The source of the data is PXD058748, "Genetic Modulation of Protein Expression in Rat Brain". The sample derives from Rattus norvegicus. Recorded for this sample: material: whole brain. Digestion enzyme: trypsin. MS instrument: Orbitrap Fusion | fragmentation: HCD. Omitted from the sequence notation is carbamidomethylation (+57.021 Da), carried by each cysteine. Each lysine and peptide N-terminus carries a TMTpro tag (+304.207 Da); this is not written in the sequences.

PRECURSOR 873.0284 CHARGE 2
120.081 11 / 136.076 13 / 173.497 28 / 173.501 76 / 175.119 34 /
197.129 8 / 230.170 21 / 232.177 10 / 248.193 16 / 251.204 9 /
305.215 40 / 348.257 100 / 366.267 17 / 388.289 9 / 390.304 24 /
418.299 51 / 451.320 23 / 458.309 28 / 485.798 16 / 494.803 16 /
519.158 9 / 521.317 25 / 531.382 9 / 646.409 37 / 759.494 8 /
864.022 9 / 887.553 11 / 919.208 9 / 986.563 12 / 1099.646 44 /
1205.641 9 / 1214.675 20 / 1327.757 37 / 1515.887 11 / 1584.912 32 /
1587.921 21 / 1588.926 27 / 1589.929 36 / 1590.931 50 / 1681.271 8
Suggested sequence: ILDLQTAVEALVR, probability 99%
Theoretical neutral mass: 1744.0419 Da
Error: +0.2 ppm
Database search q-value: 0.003
Source protein: Signal transducer and activator of transcription (Stat2, Q5XI26)
Residues: 149-161
Taxon: Rattus norvegicus
Observed mass: 1744.042 Da
Order not fixed by the main ion series: T6-E9, A10-V12
Assigned peaks:
120.081 11 = ? / 136.076 13 = ? / 173.497 28 = ? / 173.501 76 = ? / 175.119 34 = y1 /
197.129 8 = ? / 230.170 21 = ? / 232.177 10 = ? / 248.193 16 = ? / 251.204 9 = ? /
305.215 40 = whole tag / 348.257 100 = ? / 366.267 17 = ? / 388.289 9 = ? / 390.304 24 = a1 /
418.299 51 = b1 / 451.320 23 = ? / 458.309 28 = y4 / 485.798 16 = ? / 494.803 16 = ? /
519.158 9 = ? / 521.317 25 = ? / 531.382 9 = b2 / 646.409 37 = b3 / 759.494 8 = b4 /
864.022 9 = p-H2O++ / 887.553 11 = b5 / 919.208 9 = ? / 986.563 12 = y9 / 1099.646 44 = y10 /
1205.641 9 = ? / 1214.675 20 = y11 / 1327.757 37 = y12 / 1515.887 11 = ? / 1584.912 32 = ? /
1587.921 21 = ? / 1588.926 27 = ? / 1589.929 36 = ? / 1590.931 50 = ? / 1681.271 8 = ?